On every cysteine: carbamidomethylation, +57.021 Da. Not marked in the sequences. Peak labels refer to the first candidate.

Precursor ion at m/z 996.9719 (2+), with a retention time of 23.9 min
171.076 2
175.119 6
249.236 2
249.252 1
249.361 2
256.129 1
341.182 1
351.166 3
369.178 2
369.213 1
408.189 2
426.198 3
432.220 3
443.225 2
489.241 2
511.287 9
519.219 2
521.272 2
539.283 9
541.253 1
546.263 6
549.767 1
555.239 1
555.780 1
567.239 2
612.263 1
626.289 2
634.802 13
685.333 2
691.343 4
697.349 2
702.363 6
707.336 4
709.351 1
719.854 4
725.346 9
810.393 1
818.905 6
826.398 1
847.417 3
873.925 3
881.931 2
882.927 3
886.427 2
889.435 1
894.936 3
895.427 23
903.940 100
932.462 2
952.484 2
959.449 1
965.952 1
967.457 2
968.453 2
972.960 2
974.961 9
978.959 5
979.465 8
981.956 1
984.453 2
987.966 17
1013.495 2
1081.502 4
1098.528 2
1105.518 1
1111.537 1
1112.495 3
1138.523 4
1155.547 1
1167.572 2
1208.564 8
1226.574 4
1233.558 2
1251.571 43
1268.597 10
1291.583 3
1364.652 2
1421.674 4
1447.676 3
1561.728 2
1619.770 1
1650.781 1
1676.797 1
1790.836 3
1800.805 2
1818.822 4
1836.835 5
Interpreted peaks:
- y1, 175.119
- y4, 432.220
- y5, 489.241
- y6, 546.263
- y7, 702.363
- y11, 1098.528
- y11++, 549.767
- y12, 1155.547
- y13, 1268.597
- y13++, 634.802
- y14++, 691.343
- y15++, 719.854
- y17++, 818.905
- y18++, 847.417
- y19++, 903.940
- y20++, 968.453
- b6, 555.239
- b7, 612.263
- b8, 725.346
- b12, 1105.518
- b14, 1291.583
- b15, 1447.676
- b17, 1561.728
- b20, 1818.822
- y7-NH3, 685.333
- y10-NH3, 984.453
- y11-NH3, 1081.502
- y11-NH3++, 541.253
- y12-NH3, 1138.523
- y13-NH3, 1251.571
- y13-NH3++, 626.289
- y14-NH3, 1364.652
- y15-NH3, 1421.674
- y17-NH3, 1619.770
- y17-NH3++, 810.393
- y18-NH3, 1676.797
- y19-H2O++, 894.936
- y20-H2O++, 959.449
- b8-H2O, 707.336
- b20-H2O, 1800.805
- a8, 697.349
- a20, 1790.836
- precursor-H2O++, 987.966
- int P(+15.99)G, 171.076
- int GPT, 256.129
- int GLP(+15.99)G, 341.182
- int P(+15.99)GPT, 369.178
- int PTGL, 369.213
- int P(+15.99)GPTG, 426.198
- int P(+15.99)GPTGL, 539.283
- int P(+15.99)GPP(+15.99)GE, 567.239
Plausible peptides:
  GEP(+15.99)GPTGLP(+15.99)GPP(+15.99)GERGGP(+15.99)GSR - 75%
Precursor neutral mass: 1991.929 Da

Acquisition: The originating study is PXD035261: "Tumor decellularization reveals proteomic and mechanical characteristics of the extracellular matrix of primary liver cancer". Sample organism: Homo sapiens. Protein digestion was performed with trypsin. Spectra from Orbitrap Fusion Lumos, fragmentation method HCD.